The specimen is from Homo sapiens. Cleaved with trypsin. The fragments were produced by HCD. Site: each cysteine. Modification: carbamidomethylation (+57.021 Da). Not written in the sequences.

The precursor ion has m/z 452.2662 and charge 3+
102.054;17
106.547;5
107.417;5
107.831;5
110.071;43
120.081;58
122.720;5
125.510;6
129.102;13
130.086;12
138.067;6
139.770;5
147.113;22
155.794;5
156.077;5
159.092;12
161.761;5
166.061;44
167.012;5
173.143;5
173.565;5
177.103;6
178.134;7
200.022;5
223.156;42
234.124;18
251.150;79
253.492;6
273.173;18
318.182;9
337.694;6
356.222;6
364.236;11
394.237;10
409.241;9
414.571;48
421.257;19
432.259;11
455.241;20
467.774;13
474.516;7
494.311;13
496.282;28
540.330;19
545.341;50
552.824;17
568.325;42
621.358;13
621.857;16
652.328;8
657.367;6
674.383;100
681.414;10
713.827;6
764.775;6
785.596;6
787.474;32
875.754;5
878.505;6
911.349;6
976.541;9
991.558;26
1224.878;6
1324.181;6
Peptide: LHLGFIEIREK (prob. 0.70); LHLGFIQ[Deamidated]IREK (prob. 0.20)
Precursor neutral mass: 1353.777 Da
Peak annotations, taking the likeliest candidate:
- 102.05: immonium E
- 110.07: immonium H
- 120.08: immonium F
- 129.10: y1-H2O
- 130.09: y1-NH3
- 147.11: y1
- 223.16: a2
- 251.15: b2
- 273.17: y4²⁺
- 318.18: int. LGF
- 337.69: y5²⁺
- 364.24: b3
- 394.24: y6²⁺
- 414.57: y10³⁺
- 421.26: b4
- 432.26: y3
- 455.24: int. HLGF
- 467.77: y7²⁺
- 496.28: y8²⁺
- 540.33: b9²⁺
- 545.34: y4
- 552.82: y9²⁺
- 568.33: b5
- 621.36: y10²⁺
- 621.86: y10²⁺ 13C
- 657.37: y5-NH3
- 674.38: y5
- 681.41: b6
- 787.47: y6
- 991.56: y8